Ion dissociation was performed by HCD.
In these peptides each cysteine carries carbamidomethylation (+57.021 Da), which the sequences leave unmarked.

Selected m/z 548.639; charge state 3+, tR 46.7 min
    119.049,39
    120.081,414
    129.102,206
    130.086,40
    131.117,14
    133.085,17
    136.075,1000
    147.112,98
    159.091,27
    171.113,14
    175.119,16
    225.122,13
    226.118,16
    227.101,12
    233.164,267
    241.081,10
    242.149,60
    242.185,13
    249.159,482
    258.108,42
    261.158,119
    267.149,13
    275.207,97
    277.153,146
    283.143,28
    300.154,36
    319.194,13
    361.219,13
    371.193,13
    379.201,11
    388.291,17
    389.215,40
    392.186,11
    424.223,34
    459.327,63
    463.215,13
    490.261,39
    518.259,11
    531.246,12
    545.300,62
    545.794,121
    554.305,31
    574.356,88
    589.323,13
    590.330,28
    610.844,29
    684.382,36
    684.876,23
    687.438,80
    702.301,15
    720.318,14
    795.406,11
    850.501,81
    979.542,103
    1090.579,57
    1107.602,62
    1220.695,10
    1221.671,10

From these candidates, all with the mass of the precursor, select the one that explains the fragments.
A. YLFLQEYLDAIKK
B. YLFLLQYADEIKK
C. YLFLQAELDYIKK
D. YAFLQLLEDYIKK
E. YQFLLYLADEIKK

(A)
Ion types: b and y; matched: 15 for A, 10 for B, 11 for C, 3 for D and 4 for E.

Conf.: almost certain, 99%
Labelled peaks: y1 at 147.112 | y2 at 275.207 | y3 at 388.291 | y4 at 459.327 | y5 at 574.356 | y6 at 687.438 | y7 at 850.501 | y8 at 979.542 | y9 at 1107.602 | y9²⁺ at 554.305 | y10 at 1220.695 | y10²⁺ at 610.844 | y11²⁺ at 684.382 | b2 at 277.153 | b3 at 424.223 | y1-H2O at 129.102 | y1-NH3 at 130.086 | y9-NH3 at 1090.579 | y9-H2O²⁺ at 545.300 | y9-NH3²⁺ at 545.794 | a2 at 249.159 | int(LF-CO) at 233.164 | int(LQ) at 242.149 | int(IK) at 242.185 | int(QE) at 258.108 | int(LF) at 261.158 | int(LDA) at 300.154 | int(LQE) at 371.193 | int(FLQ) at 389.215 | int(YLDA) at 463.215 | int(FLQE) at 518.259 | immonium F at 120.081 | immonium Y at 136.075